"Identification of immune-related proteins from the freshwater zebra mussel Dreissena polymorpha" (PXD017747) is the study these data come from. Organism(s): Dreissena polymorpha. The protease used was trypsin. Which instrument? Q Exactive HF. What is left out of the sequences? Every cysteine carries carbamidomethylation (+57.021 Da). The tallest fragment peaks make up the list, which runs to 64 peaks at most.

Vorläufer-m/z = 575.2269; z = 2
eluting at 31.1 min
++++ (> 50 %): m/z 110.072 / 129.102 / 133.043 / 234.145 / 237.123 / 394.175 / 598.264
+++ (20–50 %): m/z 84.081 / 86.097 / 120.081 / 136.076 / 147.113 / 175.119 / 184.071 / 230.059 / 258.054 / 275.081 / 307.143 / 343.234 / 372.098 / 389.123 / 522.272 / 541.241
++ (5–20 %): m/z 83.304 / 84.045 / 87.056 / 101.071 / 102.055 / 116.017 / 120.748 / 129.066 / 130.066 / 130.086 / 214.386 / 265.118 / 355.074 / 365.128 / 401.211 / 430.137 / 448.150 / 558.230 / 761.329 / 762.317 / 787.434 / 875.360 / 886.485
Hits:
1. CNNYGFCSK | 0.99
Mods: only the fixed ones | Matched intensity: 57% | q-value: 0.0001 | Organism: Dreissena polymorpha | Neutral mass: 1148.439 Da | Stretches of unproven order: C1-N2
Ions assigned:
| m/z | ion |
|---|---|
| 147.113 | y1 |
| 234.145 | y2 |
| 394.175 | y3 |
| 541.241 | y4 |
| 598.264 | y5 |
| 761.329 | y6 |
| 275.081 | b2 |
| 389.123 | b3 |
| 129.102 | y1-H2O |
| 130.086 | y1-NH3 |
| 258.054 | b2-NH3 |
| 372.098 | b3-NH3 |
| 133.043 | a1 |
| 365.128 | int. GFC |
| 84.081 | imm(K-NH3) |
| 87.056 | imm(N) |
| 120.081 | imm(F) |
| 136.076 | imm(Y) |